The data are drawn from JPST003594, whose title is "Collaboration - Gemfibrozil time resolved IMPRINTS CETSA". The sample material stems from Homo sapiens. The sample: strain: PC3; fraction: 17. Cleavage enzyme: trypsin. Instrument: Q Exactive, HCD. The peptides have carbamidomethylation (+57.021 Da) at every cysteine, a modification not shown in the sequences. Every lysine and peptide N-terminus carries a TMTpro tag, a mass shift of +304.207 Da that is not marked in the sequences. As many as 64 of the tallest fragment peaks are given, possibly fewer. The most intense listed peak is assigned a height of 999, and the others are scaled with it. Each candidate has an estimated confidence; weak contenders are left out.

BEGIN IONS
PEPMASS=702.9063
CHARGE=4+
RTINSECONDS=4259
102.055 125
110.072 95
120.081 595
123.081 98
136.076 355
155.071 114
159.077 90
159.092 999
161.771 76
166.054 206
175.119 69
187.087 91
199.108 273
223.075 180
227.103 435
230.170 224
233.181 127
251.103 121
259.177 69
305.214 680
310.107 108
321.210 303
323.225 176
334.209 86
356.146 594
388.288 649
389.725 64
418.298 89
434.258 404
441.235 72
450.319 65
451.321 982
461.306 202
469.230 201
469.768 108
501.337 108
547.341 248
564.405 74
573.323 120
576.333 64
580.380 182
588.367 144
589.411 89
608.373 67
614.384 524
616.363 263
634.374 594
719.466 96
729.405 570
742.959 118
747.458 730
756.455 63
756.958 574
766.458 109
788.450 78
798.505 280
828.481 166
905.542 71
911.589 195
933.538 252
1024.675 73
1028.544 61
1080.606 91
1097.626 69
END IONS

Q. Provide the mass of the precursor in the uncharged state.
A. First m/z − 1.00728, then × 4: 2807.596 Da.

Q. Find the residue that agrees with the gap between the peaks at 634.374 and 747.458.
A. Gap 113.084: leucine or isoleucine (L/I), residue mass 113.084.

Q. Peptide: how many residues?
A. 15 residues.

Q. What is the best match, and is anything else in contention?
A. EISLWFKPEELVDYK
ID confidence: 99%
Not ruled out: none

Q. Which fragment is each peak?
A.
ion	m/z
immonium W	159.092
y1	451.321
b4	747.458
tag ion	305.214
immonium F	120.081
int(PEE)	356.146
b3	634.374
b7²⁺	756.958
y3	729.405
y2	614.384
int(PE)	227.103
b1	434.258
immonium Y	136.076
int(PE-CO)	199.108
b3-H2O	616.363
b5	933.538
b2	547.341
int(PEEL)	469.230
int(FK)	580.380
y4	828.481
immonium E	102.055
int(WFK)	766.458
a4	719.466
b6	1080.606
int(KPEE)	788.450
a5	905.542

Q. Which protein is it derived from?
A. Nucleoside diphosphate kinase B (NME2, P22392), residues 129 to 143.

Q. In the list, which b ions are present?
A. b1, b2, b3, b4, b5, b6 and b7.

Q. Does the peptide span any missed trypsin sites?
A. None were missed.

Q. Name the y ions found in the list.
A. y1, y2, y3 and y4.